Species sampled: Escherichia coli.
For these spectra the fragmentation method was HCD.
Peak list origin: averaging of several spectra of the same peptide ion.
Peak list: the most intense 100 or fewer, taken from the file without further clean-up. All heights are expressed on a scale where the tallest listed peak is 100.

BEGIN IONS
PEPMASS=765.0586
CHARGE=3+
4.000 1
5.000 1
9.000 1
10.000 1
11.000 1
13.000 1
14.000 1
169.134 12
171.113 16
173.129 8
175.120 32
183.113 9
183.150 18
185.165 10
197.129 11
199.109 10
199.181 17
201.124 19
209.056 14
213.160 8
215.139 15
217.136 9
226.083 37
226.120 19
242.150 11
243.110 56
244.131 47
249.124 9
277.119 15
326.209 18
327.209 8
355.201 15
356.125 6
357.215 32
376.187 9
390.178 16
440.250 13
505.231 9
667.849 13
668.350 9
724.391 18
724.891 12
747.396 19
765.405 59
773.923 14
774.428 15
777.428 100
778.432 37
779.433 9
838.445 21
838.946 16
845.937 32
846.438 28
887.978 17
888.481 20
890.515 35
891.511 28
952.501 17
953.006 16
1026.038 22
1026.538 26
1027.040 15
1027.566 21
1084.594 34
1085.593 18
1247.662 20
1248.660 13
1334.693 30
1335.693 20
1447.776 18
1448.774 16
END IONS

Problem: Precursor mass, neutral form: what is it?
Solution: Mass (neutral) 2292.154 Da, computed as (m/z − 1.00728) × 3.

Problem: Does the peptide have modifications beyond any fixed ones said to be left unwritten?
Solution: Modifications to report: none.

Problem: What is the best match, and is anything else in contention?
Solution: NQFEVEVLSYGHLPLAYSAR
Certainty: 0.99

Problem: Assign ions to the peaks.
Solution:
  175.120 y1
  777.428 y7
  890.515 y8
  1027.566 y9
  1084.594 y10
  1247.662 y11
  1334.693 y12
  667.849 y12++
  1447.776 y13
  724.391 y13++
  773.923 y14++
  838.445 y15++
  887.978 y16++
  952.501 y17++
  1026.038 y18++
  243.110 b2
  390.178 b3
  226.083 b2-NH3
  173.129 int. LS-CO
  183.113 int. LS-H2O
  185.165 int. VL-CO
  201.124 int. LS
  213.160 int. VL
  249.124 int. FE-CO
  277.119 int. FE
  376.187 int. FEV
  505.231 int. FEVE
  668.350 y12++ iso1
  724.891 y13++ iso1
  774.428 y14++ iso1
  778.432 y7 iso1
  779.433 y7 iso2
  838.946 y15++ iso1
  888.481 y16++ iso1
  891.511 y8 iso1
  953.006 y17++ iso1
  1026.538 y18++ iso1
  1027.040 y18++ iso2
  1085.593 y10 iso1
  1248.660 y11 iso1
  1335.693 y12 iso1
  1448.774 y13 iso1

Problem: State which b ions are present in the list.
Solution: b2 and b3.

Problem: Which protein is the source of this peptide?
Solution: Ubiquinone biosynthesis protein UbiV (ubiV, P45475), residues 160 to 179.